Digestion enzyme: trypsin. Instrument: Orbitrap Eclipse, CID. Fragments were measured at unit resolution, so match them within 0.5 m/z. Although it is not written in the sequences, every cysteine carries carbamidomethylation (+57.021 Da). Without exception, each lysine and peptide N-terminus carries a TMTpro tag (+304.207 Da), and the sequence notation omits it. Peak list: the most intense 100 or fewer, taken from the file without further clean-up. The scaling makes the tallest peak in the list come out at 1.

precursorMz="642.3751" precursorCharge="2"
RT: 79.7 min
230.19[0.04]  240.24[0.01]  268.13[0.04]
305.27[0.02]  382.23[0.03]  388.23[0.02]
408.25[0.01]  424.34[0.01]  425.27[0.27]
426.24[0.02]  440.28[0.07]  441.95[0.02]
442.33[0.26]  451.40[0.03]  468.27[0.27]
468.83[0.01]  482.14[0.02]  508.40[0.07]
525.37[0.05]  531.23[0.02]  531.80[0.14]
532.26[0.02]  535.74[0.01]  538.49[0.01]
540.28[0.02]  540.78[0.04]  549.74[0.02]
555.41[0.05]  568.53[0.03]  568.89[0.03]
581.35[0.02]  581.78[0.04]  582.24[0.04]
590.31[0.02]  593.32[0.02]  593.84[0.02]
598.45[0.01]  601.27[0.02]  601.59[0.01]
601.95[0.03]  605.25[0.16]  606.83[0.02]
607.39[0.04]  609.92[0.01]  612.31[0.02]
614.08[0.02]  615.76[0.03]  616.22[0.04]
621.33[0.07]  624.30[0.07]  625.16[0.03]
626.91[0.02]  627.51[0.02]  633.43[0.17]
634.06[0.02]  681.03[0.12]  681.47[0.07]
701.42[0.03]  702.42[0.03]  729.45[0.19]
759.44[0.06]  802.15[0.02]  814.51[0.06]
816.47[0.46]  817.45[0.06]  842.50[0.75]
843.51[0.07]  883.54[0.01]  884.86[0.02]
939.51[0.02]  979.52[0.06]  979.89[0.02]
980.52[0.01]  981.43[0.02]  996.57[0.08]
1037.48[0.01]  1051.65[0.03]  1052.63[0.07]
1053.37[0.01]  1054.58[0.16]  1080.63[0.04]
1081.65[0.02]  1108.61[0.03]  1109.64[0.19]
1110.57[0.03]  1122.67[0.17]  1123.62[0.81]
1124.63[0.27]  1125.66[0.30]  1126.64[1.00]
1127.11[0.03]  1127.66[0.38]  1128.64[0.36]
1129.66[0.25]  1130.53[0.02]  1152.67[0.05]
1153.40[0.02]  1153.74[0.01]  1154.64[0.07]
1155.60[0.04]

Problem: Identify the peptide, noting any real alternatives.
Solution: YGGFIPGIR 99%

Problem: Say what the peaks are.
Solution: 425.27 y(4)-NH3+, 426.24 y(4)-NH3+ isotope, 440.28 a(1)+, 442.33 y(4)+, 468.27 b(1)+, 525.37 b(2)+, 555.41 y(5)+, 582.24 b(3)+, 633.43 p-H2O++, 701.42 a(4)+, 702.42 y(6)+, 729.45 b(4)+, 759.44 y(7)+, 814.51 a(5)+, 816.47 y(8)+, 817.45 y(8)+ isotope, 842.50 b(5)+, 843.51 b(5)+ isotope, 996.57 b(7)+, 1109.64 b(8)+, 1110.57 b(8)+ isotope

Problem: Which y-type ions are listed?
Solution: y4, y5, y6, y7 and y8.

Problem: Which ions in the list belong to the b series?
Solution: b1, b2, b3, b4, b5, b7 and b8.

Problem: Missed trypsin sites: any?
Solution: No missed sites.

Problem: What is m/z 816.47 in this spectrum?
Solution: The peak at m/z 816.47 comes from y(8)+, that is, the last 8 residues (GGFIPGIR), charge 1+.